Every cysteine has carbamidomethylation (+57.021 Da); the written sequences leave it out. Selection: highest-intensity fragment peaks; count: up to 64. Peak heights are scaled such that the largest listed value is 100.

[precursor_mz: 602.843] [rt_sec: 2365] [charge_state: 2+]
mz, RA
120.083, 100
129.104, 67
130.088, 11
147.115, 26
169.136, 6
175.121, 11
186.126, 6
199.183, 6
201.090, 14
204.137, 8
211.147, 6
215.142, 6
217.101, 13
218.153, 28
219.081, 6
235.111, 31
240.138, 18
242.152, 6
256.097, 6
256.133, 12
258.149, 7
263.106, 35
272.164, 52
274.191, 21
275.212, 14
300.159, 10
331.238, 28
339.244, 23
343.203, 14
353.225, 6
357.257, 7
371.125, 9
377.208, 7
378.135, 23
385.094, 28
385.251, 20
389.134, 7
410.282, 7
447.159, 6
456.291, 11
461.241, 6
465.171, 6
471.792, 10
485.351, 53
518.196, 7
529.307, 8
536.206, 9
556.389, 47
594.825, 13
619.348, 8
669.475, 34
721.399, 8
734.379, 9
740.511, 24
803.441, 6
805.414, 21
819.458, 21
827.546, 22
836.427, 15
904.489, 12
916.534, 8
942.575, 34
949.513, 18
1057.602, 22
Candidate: FDDSAIAPLKK (99%)
Share of listed intensity explained: 61%; Protein's organism: Carnobacterium maltaromaticum; Measured neutral mass: 1203.671 Da
Labelled peaks: immonium F = 120.083; y1-18 = 129.104; y4 = 485.351; SAI internal = 272.164; y5 = 556.389; b2 = 263.106; y6 = 669.475; y9 = 942.575; a2 = 235.111; y1 = 147.115; y7 = 740.511; PLK internal = 339.244; b3 = 378.135; y10 = 1057.602; y8 = 827.546; y2 = 275.212; SAIA internal = 343.203; y1-17 = 130.088; y9^2+ = 471.792; b5 = 536.206; y10^2+ = 529.307; APLK internal = 410.282; DDSA internal = 389.134; b5-18 = 518.196; b4 = 465.171; AIAP internal = 353.225; b4-18 = 447.159; PL internal = 211.147
Likely co-fragmented peptide: EAVVADTLETR (2+, m/z 602.33): y1 = 175.121; b2 = 201.090; b3 = 300.159; y5 = 619.348; y6 = 734.379; y7 = 805.414; y8 = 904.489

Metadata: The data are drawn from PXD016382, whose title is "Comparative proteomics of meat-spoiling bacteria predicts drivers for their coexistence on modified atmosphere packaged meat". Experimental condition: material: bacterial cells; medium: meat simulation medium; time: exponential growth phase. Enzyme used for proteolysis: trypsin. Setup: Q Exactive HF-X, HCD.